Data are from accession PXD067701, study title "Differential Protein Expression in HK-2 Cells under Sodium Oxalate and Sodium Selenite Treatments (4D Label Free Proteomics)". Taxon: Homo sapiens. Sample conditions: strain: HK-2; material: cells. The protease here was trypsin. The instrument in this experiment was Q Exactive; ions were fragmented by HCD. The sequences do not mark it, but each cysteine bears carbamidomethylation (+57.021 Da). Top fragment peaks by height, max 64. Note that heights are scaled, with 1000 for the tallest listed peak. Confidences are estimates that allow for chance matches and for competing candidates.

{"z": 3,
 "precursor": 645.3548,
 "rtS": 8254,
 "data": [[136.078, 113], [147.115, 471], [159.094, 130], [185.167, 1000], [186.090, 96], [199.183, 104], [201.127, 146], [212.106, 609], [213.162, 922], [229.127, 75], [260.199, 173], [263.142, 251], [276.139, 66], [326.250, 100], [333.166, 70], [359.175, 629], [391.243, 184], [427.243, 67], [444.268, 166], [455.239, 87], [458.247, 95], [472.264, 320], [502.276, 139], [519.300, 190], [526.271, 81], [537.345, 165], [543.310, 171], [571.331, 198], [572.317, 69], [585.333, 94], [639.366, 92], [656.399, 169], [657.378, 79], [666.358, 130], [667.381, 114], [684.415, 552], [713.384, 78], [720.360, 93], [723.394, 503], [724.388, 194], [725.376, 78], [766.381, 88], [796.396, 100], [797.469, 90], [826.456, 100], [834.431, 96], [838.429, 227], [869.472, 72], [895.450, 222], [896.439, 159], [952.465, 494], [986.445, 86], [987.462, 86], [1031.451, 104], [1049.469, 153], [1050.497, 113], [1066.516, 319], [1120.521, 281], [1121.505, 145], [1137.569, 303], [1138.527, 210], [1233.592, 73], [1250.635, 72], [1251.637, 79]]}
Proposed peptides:
#1 VILPNFLANGGDGFQMIK (almost certain)
Elemental formula: C89H140N22O24S; Error: +15.2 ppm; Share of listed intensity explained: 68%; Protein match: 5'-nucleotidase (NT5E, P21589); Protein positions: 495-512; Taxon: Homo sapiens; Precursor neutral mass: 1933.043 Da; Order taken from the database: V1-I2, P4-N5
Fragment ions: y1 (147.115), y2 (260.199), y3 (391.243), y4 (519.300), y5 (666.358), y6 (723.394), y7 (838.429), y8 (895.450), y9 (952.465), y10 (1066.516), y11 (1137.569), y12 (1250.635), b2 (213.162), b3 (326.250), b5 (537.345), b6 (684.415), y4-NH3 (502.276), y10-NH3 (1049.469), y11-NH3 (1120.521), y12-NH3 (1233.592), y15-NH3++ (796.396), b6-NH3 (667.381), b13-NH3 (1251.637), a2 (185.167), AN internal (186.090), PN internal (212.106), FQ internal (276.139), PNF internal (359.175), LPNF internal (472.264)